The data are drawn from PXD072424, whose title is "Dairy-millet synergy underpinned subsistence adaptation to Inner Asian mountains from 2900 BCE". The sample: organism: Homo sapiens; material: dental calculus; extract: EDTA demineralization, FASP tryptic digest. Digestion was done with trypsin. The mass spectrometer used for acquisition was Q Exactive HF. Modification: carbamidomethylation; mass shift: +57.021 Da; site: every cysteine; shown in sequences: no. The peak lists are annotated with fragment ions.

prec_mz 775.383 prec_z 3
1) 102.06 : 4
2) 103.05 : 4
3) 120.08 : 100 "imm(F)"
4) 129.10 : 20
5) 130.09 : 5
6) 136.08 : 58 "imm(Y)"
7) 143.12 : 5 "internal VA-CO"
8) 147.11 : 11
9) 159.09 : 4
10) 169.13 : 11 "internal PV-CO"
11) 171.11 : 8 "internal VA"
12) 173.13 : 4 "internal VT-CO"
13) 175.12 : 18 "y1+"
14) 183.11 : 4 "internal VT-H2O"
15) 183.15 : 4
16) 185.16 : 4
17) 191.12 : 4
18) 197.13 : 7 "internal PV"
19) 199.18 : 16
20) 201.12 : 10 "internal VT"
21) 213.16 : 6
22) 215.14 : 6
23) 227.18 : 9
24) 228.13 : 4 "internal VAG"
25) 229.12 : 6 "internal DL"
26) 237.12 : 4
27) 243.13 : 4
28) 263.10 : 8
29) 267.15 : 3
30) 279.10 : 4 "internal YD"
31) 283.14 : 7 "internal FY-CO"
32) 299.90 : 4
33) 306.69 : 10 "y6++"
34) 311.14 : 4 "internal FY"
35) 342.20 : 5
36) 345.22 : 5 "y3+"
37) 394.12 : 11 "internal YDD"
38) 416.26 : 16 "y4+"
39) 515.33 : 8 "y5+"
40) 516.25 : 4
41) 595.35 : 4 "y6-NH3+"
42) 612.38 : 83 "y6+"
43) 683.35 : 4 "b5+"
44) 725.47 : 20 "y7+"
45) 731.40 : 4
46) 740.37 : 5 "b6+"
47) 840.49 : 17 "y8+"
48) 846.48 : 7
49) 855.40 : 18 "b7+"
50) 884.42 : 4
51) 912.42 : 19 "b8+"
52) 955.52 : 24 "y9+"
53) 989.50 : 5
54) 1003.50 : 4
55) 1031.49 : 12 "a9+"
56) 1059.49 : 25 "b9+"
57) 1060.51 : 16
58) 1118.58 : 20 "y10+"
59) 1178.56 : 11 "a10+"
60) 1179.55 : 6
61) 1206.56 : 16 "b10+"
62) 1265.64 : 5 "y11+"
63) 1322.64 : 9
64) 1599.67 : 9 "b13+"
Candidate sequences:
* YRVTYGN[+0.9840]GFFYDDLPVAGLR (firm)
Chemical formula: C109H154N26O31
Calculated mass: 2323.1273 Da
Intensity explained: 76%
Cleavages seen: 14 of 19
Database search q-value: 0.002
Precursor neutral mass: 2323.127 Da
Order not shown by the fragments: Y1-Y5, G18-L19